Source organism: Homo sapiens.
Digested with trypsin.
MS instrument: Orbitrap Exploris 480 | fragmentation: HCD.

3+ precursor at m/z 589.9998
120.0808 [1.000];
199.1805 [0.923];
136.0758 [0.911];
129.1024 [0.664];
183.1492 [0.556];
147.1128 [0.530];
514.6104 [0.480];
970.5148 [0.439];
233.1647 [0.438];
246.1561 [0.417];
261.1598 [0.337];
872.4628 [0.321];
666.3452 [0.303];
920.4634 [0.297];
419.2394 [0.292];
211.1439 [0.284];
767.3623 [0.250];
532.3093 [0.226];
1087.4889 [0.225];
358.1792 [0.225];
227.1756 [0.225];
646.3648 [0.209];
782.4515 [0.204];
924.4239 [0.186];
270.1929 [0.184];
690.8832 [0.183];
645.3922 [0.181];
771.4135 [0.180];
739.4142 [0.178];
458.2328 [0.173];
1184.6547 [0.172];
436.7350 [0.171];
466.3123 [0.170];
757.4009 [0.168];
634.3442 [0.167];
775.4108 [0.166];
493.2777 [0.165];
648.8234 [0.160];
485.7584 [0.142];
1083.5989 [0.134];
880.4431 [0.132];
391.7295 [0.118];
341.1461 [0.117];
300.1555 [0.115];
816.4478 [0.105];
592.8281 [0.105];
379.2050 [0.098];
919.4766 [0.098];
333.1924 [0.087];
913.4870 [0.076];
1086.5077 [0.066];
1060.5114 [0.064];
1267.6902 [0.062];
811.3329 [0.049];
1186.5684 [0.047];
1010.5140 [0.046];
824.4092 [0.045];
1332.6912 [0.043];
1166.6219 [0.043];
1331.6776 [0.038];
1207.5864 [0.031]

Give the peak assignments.
129.1024: y1-H2O, 147.1128: y1, 199.1805: a2, 227.1756: b2, 358.1792: PLM[+15.9949] internal, 391.7295: y7++, 485.7584: y9++, 514.6104: y14+++, 532.3093: y5, 592.8281: y11++, 634.3442: y12-CH4SO++, 645.3922: y6, 666.3452: y12++, 739.4142: y14-CH4SO++, 771.4135: y14++, 782.4515: y7, 913.4870: y8, 970.5148: y9, 1083.5989: y10, 1184.6547: y11, 1267.6902: y12-CH4SO, 1331.6776: y12, 1332.6912: y12 iso1

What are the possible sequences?
ILPLM[+15.9949]TIGMHLSQAVK
Conf.: almost certain